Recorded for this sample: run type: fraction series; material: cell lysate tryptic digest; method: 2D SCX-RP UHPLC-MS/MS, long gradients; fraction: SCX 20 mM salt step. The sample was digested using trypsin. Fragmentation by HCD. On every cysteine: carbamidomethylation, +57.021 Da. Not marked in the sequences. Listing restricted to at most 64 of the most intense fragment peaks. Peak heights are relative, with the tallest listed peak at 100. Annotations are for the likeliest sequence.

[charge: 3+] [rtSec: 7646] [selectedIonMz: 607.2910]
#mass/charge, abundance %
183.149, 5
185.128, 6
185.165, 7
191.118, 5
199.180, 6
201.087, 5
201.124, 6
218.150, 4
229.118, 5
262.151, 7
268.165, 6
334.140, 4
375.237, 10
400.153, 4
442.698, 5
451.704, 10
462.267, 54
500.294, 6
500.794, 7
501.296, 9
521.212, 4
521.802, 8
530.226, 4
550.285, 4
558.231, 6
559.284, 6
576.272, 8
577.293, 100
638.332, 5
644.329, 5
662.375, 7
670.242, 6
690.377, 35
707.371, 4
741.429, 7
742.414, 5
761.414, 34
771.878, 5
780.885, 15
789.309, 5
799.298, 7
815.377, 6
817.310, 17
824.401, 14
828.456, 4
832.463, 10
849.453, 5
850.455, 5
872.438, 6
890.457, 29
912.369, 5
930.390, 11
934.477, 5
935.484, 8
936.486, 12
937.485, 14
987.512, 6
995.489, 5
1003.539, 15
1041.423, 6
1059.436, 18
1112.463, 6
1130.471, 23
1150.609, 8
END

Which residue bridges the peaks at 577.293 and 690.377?
gap=113.084; residue=leucine or isoleucine (L/I); residue mass=113.084

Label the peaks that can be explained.
262.151: y2 +SR, 375.237: y3 +L, 462.267: y4 +S, 577.293: y5 +D, 690.377: y6 +L, 761.414: y7 +A, 890.457: y8 +Q(deam), 1003.539: y9 +I, 1150.609: y10 +F, 780.885: y14^2+, 824.401: y15^2+ +S, 670.242: b7, 817.310: b8 +F, 930.390: b9 +I, 1059.436: b10 +Q(deam), 530.226: b10^2+, 1130.471: b11 +A, 559.284: y5-18, 872.438: y8-18, 771.878: y14-18^2+, 799.298: b8-18, 1041.423: b10-18, 521.212: b10-18^2+, 1112.463: b11-18, 185.128: AL internal, 201.087: Q(deam)A internal, 201.124: SL internal, 229.118: LD internal

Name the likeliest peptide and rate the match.
DGSGTDHFIQ(deam)ALDSLSR (99%)

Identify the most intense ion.
You are looking at y5 at m/z 577.293, which corresponds to the last 5 residues (DSLSR), charge 1+.

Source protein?
Cell division control protein 45 homolog (CDC45, O75419), residues 390 to 406.

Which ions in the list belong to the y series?
y2, y3, y4, y5, y6, y7, y8, y9, y10, y14 and y15.